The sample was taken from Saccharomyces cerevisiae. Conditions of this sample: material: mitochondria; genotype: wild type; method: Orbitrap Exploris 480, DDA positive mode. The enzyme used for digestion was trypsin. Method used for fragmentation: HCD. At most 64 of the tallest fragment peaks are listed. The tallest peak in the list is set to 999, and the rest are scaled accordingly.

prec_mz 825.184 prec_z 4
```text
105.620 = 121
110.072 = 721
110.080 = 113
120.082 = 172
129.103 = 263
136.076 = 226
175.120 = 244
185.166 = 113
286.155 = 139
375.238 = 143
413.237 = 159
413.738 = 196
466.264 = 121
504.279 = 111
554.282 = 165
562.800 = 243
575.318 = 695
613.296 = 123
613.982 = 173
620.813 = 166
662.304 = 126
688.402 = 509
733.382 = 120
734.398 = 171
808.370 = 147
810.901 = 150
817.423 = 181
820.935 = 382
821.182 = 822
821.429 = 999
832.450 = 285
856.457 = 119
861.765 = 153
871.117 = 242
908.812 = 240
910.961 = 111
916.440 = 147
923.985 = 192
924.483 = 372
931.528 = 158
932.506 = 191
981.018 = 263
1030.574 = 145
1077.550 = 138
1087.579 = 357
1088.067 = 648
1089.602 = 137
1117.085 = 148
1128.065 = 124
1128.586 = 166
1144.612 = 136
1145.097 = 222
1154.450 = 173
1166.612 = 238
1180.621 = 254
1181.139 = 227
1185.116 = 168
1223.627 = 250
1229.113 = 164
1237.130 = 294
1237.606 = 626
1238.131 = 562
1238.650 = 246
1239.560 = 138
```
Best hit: RWGLGYVVLTTVDRDDLVDGGANHLAETVR, 0.90
Modifications: none; Molecular formula: C144H229N43O46; Calculated monoisotopic mass: 3296.6902 Da; Share of listed intensity explained: 47%; Bonds covered: 12 of 29; Stretches of unproven order: R1-Y6, L9-D16, L17-D19, A22-N23, T28-V29
Fragment matches: immonium H = 110.072, immonium Y = 136.076, y1 = 175.120, y3 = 375.238, y7(2+) = 413.237, b8(2+) = 466.264, y4 = 504.279, y11-NH3(2+) = 554.282, y11(2+) = 562.800, y5 = 575.318, y6 = 688.402, b6 = 733.382, prec-NH3(4+) = 820.935, prec-NH3(4+) iso1 = 821.182, prec-NH3(4+) iso2 = 821.429, b7 = 832.450, y17-NH3(2+) = 910.961, b16(2+) = 923.985, b16(2+) iso1 = 924.483, b8 = 931.528, b19(2+) = 1087.579, b21(2+) = 1144.612, b23(2+) = 1237.130